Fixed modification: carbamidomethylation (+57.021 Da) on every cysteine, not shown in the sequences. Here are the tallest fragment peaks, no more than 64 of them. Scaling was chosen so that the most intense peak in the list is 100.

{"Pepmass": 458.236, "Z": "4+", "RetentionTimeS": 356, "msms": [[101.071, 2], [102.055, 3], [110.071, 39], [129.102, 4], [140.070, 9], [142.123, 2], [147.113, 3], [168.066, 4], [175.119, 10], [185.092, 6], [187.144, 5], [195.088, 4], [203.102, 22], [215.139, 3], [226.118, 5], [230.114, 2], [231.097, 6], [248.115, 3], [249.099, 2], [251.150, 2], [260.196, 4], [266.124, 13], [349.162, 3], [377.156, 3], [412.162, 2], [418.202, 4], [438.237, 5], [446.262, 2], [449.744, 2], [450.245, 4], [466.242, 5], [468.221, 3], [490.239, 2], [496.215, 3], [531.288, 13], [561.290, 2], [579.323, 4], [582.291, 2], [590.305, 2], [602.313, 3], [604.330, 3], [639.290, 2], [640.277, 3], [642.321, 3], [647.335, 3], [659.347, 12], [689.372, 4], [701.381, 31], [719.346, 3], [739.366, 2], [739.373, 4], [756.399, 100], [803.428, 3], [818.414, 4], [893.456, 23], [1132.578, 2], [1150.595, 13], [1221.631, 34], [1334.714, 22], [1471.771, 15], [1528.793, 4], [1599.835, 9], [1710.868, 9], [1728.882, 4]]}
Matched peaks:
mz,ion
756.399,y6
110.071,imm. H
1221.631,y11
893.456,y7
1334.714,y12
203.102,a2
1471.771,y13
1150.595,y10
266.124,int. AGH
531.288,y4
659.347,y5
175.119,y1
1599.835,y15
1710.868,y16-H2O
231.097,b2
226.118,int. PQ
195.088,int. GH
1728.882,y16
739.373,y6-NH3
1528.793,y14
418.202,y3
719.346,b8-H2O
642.321,y5-NH3
602.313,y11-H2O 2+
468.221,a5
496.215,b5
102.055,imm. E
230.114,int. AGT
582.291,int. PQLQD
1132.578,y10-H2O
101.071,imm. Q
251.150,int. HL
Leading candidate: TEAGHLAGTVHPQLQDR (prob. 99%)
Elemental formula: C77H124N26O26
Share of listed intensity explained: 75%
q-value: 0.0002
Precursor neutral mass: 1828.915 Da

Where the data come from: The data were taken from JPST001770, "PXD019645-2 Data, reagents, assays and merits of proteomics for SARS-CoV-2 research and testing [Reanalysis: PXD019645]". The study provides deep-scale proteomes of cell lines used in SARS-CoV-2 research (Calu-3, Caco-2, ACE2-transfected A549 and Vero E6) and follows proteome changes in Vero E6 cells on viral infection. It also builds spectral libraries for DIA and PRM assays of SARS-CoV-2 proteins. Protein digestion was performed with trypsin. Measurements were performed with Orbitrap Fusion Lumos as the instrument.